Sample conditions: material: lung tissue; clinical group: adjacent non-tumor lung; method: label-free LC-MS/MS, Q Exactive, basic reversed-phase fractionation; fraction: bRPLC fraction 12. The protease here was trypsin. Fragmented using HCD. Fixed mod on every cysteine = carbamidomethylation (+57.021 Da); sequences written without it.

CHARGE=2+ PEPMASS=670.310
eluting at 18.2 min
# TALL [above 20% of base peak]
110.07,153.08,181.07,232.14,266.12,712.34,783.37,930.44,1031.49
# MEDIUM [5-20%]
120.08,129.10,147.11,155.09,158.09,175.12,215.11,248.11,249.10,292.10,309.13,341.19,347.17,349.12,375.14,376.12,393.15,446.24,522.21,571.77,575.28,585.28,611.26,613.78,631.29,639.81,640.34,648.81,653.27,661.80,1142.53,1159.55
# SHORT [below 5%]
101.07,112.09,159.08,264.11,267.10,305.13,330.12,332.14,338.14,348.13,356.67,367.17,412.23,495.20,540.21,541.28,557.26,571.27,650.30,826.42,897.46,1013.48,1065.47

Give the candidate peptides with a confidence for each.
[Carbamyl]-HQTFAHEVDGR
How sure: 0.99

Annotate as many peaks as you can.
imm(Q) at 101.07; imm(H) at 110.07; imm(R-NH3) at 112.09; imm(F) at 120.08; a1+ at 153.08; y1-NH3+ at 158.09; y1+ at 175.12; b1+ at 181.07; y2-NH3+ at 215.11; y2+ at 232.14; b2-NH3+ at 292.10; b2+ at 309.13; internal-AHE at 338.14; y3+ at 347.17; y6++ at 356.67; b3-NH3+ at 393.15; y4+ at 446.24; b4-NH3+ at 540.21; y5-H2O+ at 557.26; y10-H2O++ at 571.27; y10-NH3++ at 571.77; y5+ at 575.28; b5-NH3+ at 611.26; p-NH3++ at 661.80; y6+ at 712.34; y7+ at 783.37; y8+ at 930.44; y9-H2O+ at 1013.48; y9+ at 1031.49; y10-NH3+ at 1142.53; y10+ at 1159.55

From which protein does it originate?
Spectrin alpha chain, erythrocytic 1 (SPTA1, P02549), residues 1541 to 1551.

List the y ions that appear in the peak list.
y1, y2, y3, y4, y5, y6, y7, y8, y9 and y10.

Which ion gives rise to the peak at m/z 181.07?
m/z 181.07, ion b1+, the first residue (H), charge 1+.